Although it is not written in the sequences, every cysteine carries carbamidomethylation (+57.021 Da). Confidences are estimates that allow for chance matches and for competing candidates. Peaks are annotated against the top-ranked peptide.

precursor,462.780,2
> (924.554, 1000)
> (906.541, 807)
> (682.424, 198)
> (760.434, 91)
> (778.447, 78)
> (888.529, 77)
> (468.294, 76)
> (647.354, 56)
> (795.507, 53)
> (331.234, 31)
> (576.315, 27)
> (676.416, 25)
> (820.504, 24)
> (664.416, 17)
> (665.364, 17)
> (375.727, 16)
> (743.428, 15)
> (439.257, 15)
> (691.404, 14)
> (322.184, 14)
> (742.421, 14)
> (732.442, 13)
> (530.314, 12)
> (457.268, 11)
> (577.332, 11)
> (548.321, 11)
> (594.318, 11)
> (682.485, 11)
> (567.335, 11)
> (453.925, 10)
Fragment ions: 331.23: y3, 439.26: b3-H2O, 457.27: b3, 468.29: y4, 576.32: b4-H2O, 594.32: b4, 647.35: b5-H2O, 665.36: b5, 682.42: y5, 760.43: b6-H2O, 778.45: b6, 795.51: y6, 924.55: prec
Likeliest peptide: ELK(hib)HALK
Match confidence: very likely
Modifications: hydroxyisobutyrylation on K3 | Formula: C42H73N11O12 | Theoretical neutral mass: 923.5440 Da | Matched intensity: 60% | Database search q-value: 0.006 | Protein: Annexin A5 (Anxa5, P48036) | Position in protein: 93-99 | Organism: Mus musculus | Measured neutral mass: 923.545 Da | Termini: one end was not made by the enzyme | Residues the ladder does not order: none

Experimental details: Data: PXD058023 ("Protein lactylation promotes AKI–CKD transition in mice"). Species: Mus musculus. Sample details: material: kidney. The digesting enzyme was trypsin. Measured on timsTOF Pro. Processing: isotope clusters collapsed and converted to charge 1; other peaks left as measured.